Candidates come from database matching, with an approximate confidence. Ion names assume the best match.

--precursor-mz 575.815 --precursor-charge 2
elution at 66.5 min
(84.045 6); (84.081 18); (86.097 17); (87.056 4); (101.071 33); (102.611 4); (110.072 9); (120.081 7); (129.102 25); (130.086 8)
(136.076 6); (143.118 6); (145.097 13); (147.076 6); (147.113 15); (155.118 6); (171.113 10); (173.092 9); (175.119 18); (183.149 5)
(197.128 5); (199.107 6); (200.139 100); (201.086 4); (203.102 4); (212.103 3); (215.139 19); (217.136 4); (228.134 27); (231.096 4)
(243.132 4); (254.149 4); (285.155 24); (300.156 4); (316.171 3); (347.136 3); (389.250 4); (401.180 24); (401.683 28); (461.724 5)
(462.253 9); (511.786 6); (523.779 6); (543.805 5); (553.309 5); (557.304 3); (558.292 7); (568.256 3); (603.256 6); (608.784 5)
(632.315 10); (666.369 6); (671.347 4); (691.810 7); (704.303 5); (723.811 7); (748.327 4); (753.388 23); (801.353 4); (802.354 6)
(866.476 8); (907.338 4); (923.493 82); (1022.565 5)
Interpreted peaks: a2 (200.14), y8 (923.49), a1 (101.07), b2 (228.13), b3 (285.16), y6 (753.39), y1 (175.12), imm K-NH3 (84.08), imm L/I (86.10), int. GL (171.11), y8^2+ (462.25), int. AE-CO (173.09), y7 (866.48), y9^2+ (511.79), imm E-H2O (84.05), imm Y (136.08), int. GL-CO (143.12), y9 (1022.57), int. AE (201.09)
Candidate: (cam)-AVGLSAEYKR, probability 80%
Measured neutral mass: 1149.615 Da

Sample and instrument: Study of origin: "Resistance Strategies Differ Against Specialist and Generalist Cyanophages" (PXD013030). Sample conditions: organism: Synechococcus; treatment: uninfected. The sample was digested using trypsin. Instrument used: Q Exactive. Fragmentation used: HCD.